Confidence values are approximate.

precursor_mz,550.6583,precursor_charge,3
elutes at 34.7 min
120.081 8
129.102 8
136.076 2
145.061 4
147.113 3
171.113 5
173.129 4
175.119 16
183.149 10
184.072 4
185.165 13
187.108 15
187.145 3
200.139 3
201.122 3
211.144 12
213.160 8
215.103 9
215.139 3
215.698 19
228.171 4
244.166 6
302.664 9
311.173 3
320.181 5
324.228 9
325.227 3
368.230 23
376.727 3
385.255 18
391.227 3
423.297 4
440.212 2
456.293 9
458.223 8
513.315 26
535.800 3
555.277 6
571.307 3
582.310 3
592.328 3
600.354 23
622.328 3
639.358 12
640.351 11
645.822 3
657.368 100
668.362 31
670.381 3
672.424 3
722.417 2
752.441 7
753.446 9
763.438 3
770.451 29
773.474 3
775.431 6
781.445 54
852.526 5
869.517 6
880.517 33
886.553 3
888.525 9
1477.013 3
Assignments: 175.119 = y1+ +R; 385.255 = y3+ +PL; 456.293 = y4+ +A; 513.315 = y5+ +G; 657.368 = y7+ +GS; 770.451 = y8+ +L; 869.517 = y9+ +V; 200.139 = b2+ +KA; 458.223 = b4+ +EE; 555.277 = b5+ +P; 668.362 = b6+ +L; 781.445 = b7+ +L; 391.227 = b7++; 880.517 = b8+ +V; 368.230 = y3-NH3+; 639.358 = y7-H2O+; 320.181 = y7-H2O++; 752.441 = y8-H2O+; 376.727 = y8-H2O++; 311.173 = b3-H2O+; 440.212 = b4-H2O+; 763.438 = b7-H2O+; 753.446 = a7+; 145.061 = int(GS); 171.113 = int(LG); 183.149 = int(PL-CO); 185.165 = int(LV-CO); 211.144 = int(PL); 213.160 = int(LV); 324.228 = int(PLL); 423.297 = int(PLLV)
Proposed peptides:
1. KAEEPLLVLGSGAPLR: 0.99
Mods: none; Theoretical neutral mass: 1648.9512 Da; Intensity explained: 71%; Cleavages seen: 11 of 15; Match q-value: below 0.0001; From protein: GDP-L-fucose synthase (EmuJ_000476900, A0A068Y5G1); Taxon: Echinococcus multilocularis; Residues the ladder does not order: K1-A2, G10-S11, P14-L15

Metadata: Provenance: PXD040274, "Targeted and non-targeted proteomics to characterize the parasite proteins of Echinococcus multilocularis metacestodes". Origin (species): Echinococcus multilocularis. The sample: material: metacestode vesicle tissue; method: nanoLC C18, Q Exactive, data-dependent label-free. Proteolytic enzyme: trypsin. Which fragmentation method? HCD.